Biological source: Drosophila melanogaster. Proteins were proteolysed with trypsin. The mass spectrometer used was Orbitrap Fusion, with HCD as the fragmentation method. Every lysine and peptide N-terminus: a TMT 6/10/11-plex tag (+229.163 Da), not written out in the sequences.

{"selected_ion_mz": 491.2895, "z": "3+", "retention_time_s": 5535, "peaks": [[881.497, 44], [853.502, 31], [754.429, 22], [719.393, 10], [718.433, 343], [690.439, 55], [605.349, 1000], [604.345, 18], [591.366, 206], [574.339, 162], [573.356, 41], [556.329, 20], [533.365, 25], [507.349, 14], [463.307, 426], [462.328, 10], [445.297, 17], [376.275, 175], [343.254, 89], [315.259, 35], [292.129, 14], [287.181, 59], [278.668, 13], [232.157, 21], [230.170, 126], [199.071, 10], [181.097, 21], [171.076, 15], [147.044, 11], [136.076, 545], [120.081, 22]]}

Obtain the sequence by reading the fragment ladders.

Taking the precursor at m/z 491.2895 with its charge of 3+, we get a neutral mass of 1470.847 Da.

y ladder (C-terminus first), start = water + proton (19.018):
y1 376.275: +357.257 = K(+229.16)
y2 463.307: +87.032 = S
y3 591.366: +128.059 = Q
y4 754.429: +163.063 = Y
Step from the last y ion to MH+: 717.42 = unidentified residues

For the b series, read from the N-terminus and start from a proton (1.007):
b1 343.254: +342.247 = L/I with the terminal +229.16
b3 605.349: +262.095 = a gap consistent with D + F, or M + M
b4 718.433: +113.084 = L/I
b5 881.497: +163.064 = Y
From the last b ion to the whole peptide (MH+ - H2O): 572.35 = unidentified residues

What the steps support is L(262.095 Da)LYQSK; they leave the rest open. Leu and Ile weigh the same, so both are written L.

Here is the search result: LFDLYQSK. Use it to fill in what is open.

Gap 262.095 -> FD (262.095)
Its calculated mass is 1470.849 Da, and the precursor gives 1470.847.

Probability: 0.99
Peak identities:
ion	m/z
immonium F	120.081
immonium Y	136.076
cleaved tag	230.170
y_2²⁺	232.157
y_3-H2O²⁺	287.181
internal-YQ	292.129
a_1	315.259
b_1	343.254
y_1	376.275
y_2-H2O	445.297
a_2	462.328
y_2	463.307
y_3-H2O	573.356
y_3-NH3	574.339
y_3	591.366
b_3	605.349
a_4	690.439
b_4	718.433
y_4	754.429
a_5	853.502
b_5	881.497